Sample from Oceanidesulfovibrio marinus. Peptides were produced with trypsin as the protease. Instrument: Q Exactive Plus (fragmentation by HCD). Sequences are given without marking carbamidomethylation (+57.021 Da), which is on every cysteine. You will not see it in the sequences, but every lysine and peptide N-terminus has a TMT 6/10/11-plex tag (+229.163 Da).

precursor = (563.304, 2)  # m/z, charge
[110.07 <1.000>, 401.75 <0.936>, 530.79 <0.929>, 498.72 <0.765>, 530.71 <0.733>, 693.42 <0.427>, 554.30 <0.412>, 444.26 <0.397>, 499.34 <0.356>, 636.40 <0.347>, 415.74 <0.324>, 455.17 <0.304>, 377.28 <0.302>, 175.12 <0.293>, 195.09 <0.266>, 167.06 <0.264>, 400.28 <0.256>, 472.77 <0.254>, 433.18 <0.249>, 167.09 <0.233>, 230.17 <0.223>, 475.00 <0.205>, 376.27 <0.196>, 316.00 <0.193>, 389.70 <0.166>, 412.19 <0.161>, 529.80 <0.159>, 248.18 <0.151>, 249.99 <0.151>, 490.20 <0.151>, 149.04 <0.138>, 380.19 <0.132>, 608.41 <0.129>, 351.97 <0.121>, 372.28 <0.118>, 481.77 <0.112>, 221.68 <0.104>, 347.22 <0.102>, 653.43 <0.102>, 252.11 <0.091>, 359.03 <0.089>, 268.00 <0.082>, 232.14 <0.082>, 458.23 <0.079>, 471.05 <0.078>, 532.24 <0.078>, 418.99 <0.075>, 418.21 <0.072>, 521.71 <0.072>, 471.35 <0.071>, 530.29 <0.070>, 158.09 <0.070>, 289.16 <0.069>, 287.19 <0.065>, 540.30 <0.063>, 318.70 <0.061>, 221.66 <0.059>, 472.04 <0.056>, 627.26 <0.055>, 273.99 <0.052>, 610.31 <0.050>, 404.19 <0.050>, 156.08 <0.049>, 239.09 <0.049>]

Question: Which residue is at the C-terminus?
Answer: The residue is tyrosine (Y).

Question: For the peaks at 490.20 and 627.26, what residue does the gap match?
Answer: The gap amounts to 137.06; the matching residue is histidine (H) at residue mass 137.06.

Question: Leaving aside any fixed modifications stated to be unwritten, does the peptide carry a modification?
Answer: No modifications to list.

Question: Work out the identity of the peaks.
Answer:
y4: 433.18
y5 +G: 490.20
y6 +H: 627.26
b1 +G: 287.19
b2 +I: 400.28
b3 +V: 499.34
b4 +H: 636.40
b4^2: 318.70
b5 +G: 693.42
b5^2: 347.22
b6^2 +H: 415.74
b7^2 +G: 444.26
b8^2 +G: 472.77
a2: 372.28
a3: 471.35
a4: 608.41
parent-18^2: 554.30
internal GHG: 252.11
H immonium: 110.07
tag ion: 230.17

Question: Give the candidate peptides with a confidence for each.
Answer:
* GIVHGHGGY, 0.99

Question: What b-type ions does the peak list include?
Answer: b1, b2, b3, b4, b5, b6, b7 and b8.